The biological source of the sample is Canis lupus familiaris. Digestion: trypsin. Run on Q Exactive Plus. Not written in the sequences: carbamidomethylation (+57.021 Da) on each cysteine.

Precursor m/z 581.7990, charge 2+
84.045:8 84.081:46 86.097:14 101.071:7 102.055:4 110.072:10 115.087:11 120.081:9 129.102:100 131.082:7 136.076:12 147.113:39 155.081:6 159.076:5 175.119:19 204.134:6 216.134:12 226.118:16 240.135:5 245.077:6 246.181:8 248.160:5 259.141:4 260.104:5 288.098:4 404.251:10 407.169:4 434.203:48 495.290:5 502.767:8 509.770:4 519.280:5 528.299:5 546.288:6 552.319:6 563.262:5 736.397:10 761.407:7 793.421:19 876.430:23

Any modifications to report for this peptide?
Negative.

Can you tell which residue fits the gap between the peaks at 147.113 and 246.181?
A difference of 99.068 is observed; it matches valine (V), residue mass 99.068.

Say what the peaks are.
{"84.045": "immonium E-H2O", "84.081": "immonium K-NH3", "86.097": "immonium L/I", "102.055": "immonium E", "129.102": "y(1)-H2O", "131.082": "a(2)", "147.113": "y(1)", "159.076": "b(2)", "246.181": "y(2)", "404.251": "y(4)", "502.767": "y(9)++", "519.280": "y(5)", "546.288": "y(10)++", "761.407": "y(7)", "876.430": "y(8)"}

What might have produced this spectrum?
ASKDEIDSAVK, 99%

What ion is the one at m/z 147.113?
That peak, m/z 147.113, is y(1): the last residue (K), charge 1+.

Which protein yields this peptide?
Tryptophan--tRNA ligase, cytoplasmic (WARS1, A0A8C0MJL8), residues 36 to 46.

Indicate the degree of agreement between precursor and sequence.
The calculated m/z is 581.8011, so the error is -3.7 ppm.